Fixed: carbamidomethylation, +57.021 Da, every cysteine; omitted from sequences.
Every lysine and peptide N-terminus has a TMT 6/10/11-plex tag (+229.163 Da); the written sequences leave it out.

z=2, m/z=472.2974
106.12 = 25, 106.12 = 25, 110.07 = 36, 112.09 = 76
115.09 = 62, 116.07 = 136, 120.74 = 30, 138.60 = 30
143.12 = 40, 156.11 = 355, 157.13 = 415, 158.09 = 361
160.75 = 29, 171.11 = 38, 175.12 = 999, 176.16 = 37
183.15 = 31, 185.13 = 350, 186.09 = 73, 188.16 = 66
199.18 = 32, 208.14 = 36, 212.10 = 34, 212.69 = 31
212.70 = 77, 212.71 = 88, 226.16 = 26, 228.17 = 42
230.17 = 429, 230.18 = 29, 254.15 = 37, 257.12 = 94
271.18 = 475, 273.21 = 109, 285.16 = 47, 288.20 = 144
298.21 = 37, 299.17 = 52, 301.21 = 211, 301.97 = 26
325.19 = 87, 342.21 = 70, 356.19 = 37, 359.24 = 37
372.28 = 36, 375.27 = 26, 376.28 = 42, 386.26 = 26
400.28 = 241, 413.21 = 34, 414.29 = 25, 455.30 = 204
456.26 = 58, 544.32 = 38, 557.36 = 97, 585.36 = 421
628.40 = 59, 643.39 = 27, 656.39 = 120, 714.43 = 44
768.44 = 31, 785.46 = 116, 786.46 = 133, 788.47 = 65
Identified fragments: y1 = 175.12; y2 = 288.20; y3 = 359.24; y5 = 544.32; y6 = 643.39; b1 = 301.21; b2 = 400.28; b4 = 585.36; b5 = 656.39; y1-NH3 = 158.09; y2-NH3 = 271.18; y3-NH3 = 342.21; y4-NH3 = 456.26; a1 = 273.21; a2 = 372.28; a4 = 557.36; a5 = 628.40; internal VA-CO = 143.12; internal AL-CO = 157.13; internal VA = 171.11; internal AL = 185.13; internal AN = 186.09; internal ANA = 257.12; internal VAN = 285.16; internal NAL = 299.17; internal VANA = 356.19; imm R-NH3 = 112.09; tag ion = 230.17
Likeliest peptide: AVANALR
Probability correct: 95%
Modifications: only the fixed ones
Chemical formula: C38[13C]4H75N12[15N]O11
Monoisotopic mass: 942.5814 Da
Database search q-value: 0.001
Protein: GH05836p (Dmel\CG10139, Q7K5M2)
Position in protein: 169-175

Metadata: Taxon: Drosophila melanogaster. Recorded for this sample: material: whole embryos; time: 3-5 h after egg laying (post-MZT); extract: iPOND streptavidin pull-down of EdU-labelled nascent chromatin; multiplexed conditions: EdU pulse and thymidine chase replicates. Digested with trypsin. The method of fragmentation was HCD.